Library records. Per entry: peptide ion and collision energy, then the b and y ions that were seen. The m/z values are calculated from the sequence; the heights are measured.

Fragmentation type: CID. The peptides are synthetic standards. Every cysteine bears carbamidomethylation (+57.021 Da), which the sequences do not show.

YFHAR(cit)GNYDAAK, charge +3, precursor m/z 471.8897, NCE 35
• pic 147.113 / 8 <y1>
• pic 202.611 / 2 <y4(2+)>
• pic 218.150 / 8 <y2>
• pic 224.603 / 1 <b3(2+)>
• pic 260.121 / 2 <b4(2+)>
• pic 284.142 / 29 <y5(2+)>
• pic 289.187 / 45 <y3>
• pic 311.139 / 12 <b2>
• pic 338.664 / 10 <b5(2+)>
• pic 341.164 / 16 <y6(2+)>
• pic 367.174 / 3 <b6(2+)>
• pic 369.674 / 25 <y7(2+)>
• pic 404.214 / 90 <y4>
• pic 424.196 / 12 <b7(2+)>
• pic 448.198 / 26 <b3>
• pic 483.736 / 29 <y9(2+)>
• pic 505.728 / 4 <b8(2+)>
• pic 519.235 / 8 <b4>
• pic 552.265 / 34 <y10(2+)>
• pic 563.241 / 26 <b9(2+)>
• pic 567.277 / 100 <y5>
• pic 598.760 / 4 <b10(2+)>
• pic 625.799 / 29 <y11(2+)>
• pic 634.278 / 13 <b11(2+)>
• pic 676.320 / 6 <b5>
• pic 681.320 / 15 <y6>
• pic 733.342 / 5 <b6>
• pic 738.342 / 55 <y7>
• pic 847.385 / 5 <b7>

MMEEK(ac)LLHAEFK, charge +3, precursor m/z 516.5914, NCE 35
• pic 263.088 / 9 <b2>
• pic 294.181 / 11 <y2>
• pic 316.164 / 2 <y5(2+)>
• pic 372.706 / 1 <y6(2+)>
• pic 392.131 / 2 <b3>
• pic 423.224 / 1 <y3>
• pic 429.248 / 2 <y7(2+)>
• pic 494.261 / 2 <y4>
• pic 578.822 / 8 <y9(2+)>
• pic 627.797 / 9 <b10(2+)>
• pic 631.320 / 4 <y5>
• pic 643.343 / 100 <y10(2+)>
• pic 691.279 / 2 <b5>
• pic 708.863 / 54 <y11(2+)>
• pic 744.404 / 1 <y6>
• pic 804.363 / 1 <b6>

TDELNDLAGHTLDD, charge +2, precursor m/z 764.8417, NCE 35
• pic 249.072 / 8 <y2>
• pic 346.124 / 10 <b3>
• pic 362.156 / 1 <y3>
• pic 459.209 / 10 <b4>
• pic 463.203 / 4 <y4>
• pic 533.744 / 1 <b10(2+)>
• pic 573.251 / 6 <b5>
• pic 584.267 / 12 <b11(2+)>
• pic 592.283 / 2 <y11(2+)>
• pic 600.262 / 9 <y5>
• pic 640.810 / 13 <b12(2+)>
• pic 656.804 / 9 <y12(2+)>
• pic 657.284 / 55 <y6>
• pic 688.278 / 12 <b6>
• pic 698.323 / 100 <b13(2+)>
• pic 714.318 / 4 <y13(2+)>
• pic 728.321 / 51 <y7>
• pic 801.362 / 13 <b7>
• pic 841.405 / 16 <y8>
• pic 872.400 / 21 <b8>
• pic 929.421 / 4 <b9>
• pic 956.432 / 19 <y9>
• pic 1066.480 / 11 <b10>
• pic 1070.475 / 26 <y10>
• pic 1167.528 / 8 <b11>
• pic 1183.559 / 11 <y11>
• pic 1280.612 / 27 <b12>
• pic 1312.602 / 5 <y12>

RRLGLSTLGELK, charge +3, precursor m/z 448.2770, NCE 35
• pic 147.113 / 3 <y1>
• pic 242.161 / 3 <b4(2+)>
• pic 260.197 / 14 <y2>
• pic 392.743 / 1 <b7(2+)>
• pic 430.758 / 1 <y8(2+)>
• pic 477.796 / 4 <b9(2+)>
• pic 542.317 / 100 <b10(2+)>
• pic 598.859 / 9 <b11(2+)>

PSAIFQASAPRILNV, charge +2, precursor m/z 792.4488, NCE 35
• pic 256.129 / 6 <b3>
• pic 345.213 / 5 <y3>
• pic 369.213 / 12 <b4>
• pic 391.748 / 1 <y7(2+)>
• pic 435.264 / 1 <y8(2+)>
• pic 458.297 / 3 <y4>
• pic 470.782 / 2 <y9(2+)>
• pic 516.282 / 14 <b5>
• pic 563.804 / 2 <b11(2+)>
• pic 608.346 / 3 <y11(2+)>
• pic 614.398 / 4 <y5>
• pic 620.346 / 18 <b12(2+)>
• pic 644.340 / 17 <b6>
• pic 664.888 / 5 <y12(2+)>
• pic 676.888 / 5 <b13(2+)>
• pic 700.406 / 2 <y13(2+)>
• pic 711.451 / 100 <y6>
• pic 715.377 / 24 <b7>
• pic 733.909 / 7 <b14(2+)>
• pic 743.922 / 10 <y14(2+)>
• pic 782.488 / 40 <y7>
• pic 802.409 / 6 <b8>
• pic 869.520 / 60 <y8>
• pic 873.446 / 46 <b9>
• pic 940.557 / 26 <y9>
• pic 970.499 / 3 <b10>
• pic 1068.616 / 9 <y10>
• pic 1126.600 / 6 <b11>
• pic 1215.684 / 22 <y11>
• pic 1239.684 / 5 <b12>
• pic 1328.769 / 4 <y12>
• pic 1352.769 / 2 <b13>

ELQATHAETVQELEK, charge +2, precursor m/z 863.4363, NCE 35
• pic 276.155 / 3 <y2>
• pic 371.193 / 7 <b3>
• pic 389.239 / 14 <y3>
• pic 518.282 / 14 <y4>
• pic 543.277 / 7 <b5>
• pic 592.301 / 14 <y10(2+)>
• pic 604.799 / 7 <b11(2+)>
• pic 642.825 / 17 <y11(2+)>
• pic 646.341 / 28 <y5>
• pic 669.320 / 14 <b12(2+)>
• pic 678.344 / 21 <y12(2+)>
• pic 680.336 / 17 <b6>
• pic 725.862 / 3 <b13(2+)>
• pic 742.373 / 24 <y13(2+)>
• pic 745.409 / 17 <y6>
• pic 751.373 / 28 <b7>
• pic 790.384 / 7 <b14(2+)>
• pic 798.915 / 24 <y14(2+)>
• pic 846.457 / 52 <y7>
• pic 880.416 / 21 <b8>
• pic 975.499 / 59 <y8>
• pic 981.464 / 10 <b9>
• pic 1046.536 / 97 <y9>
• pic 1080.532 / 21 <b10>
• pic 1183.595 / 100 <y10>
• pic 1208.591 / 21 <b11>
• pic 1284.643 / 52 <y11>
• pic 1337.633 / 24 <b12>
• pic 1355.680 / 28 <y12>
• pic 1450.717 / 21 <b13>
• pic 1579.760 / 17 <b14>

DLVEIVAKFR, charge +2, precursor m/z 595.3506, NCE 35
• pic 175.119 / 3 <y1>
• pic 229.118 / 42 <b2>
• pic 310.698 / 4 <y5(2+)>
• pic 322.187 / 22 <y2>
• pic 328.187 / 20 <b3>
• pic 367.240 / 13 <y6(2+)>
• pic 431.761 / 26 <y7(2+)>
• pic 450.282 / 26 <y3>
• pic 457.229 / 37 <b4>
• pic 481.295 / 71 <y8(2+)>
• pic 508.295 / 2 <b9(2+)>
• pic 521.319 / 63 <y4>
• pic 537.837 / 27 <y9(2+)>
• pic 570.313 / 21 <b5>
• pic 620.388 / 92 <y5>
• pic 669.382 / 13 <b6>
• pic 733.472 / 68 <y6>
• pic 740.419 / 9 <b7>
• pic 862.515 / 100 <y7>
• pic 868.514 / 2 <b8>
• pic 961.583 / 24 <y8>
• pic 1015.582 / 7 <b9>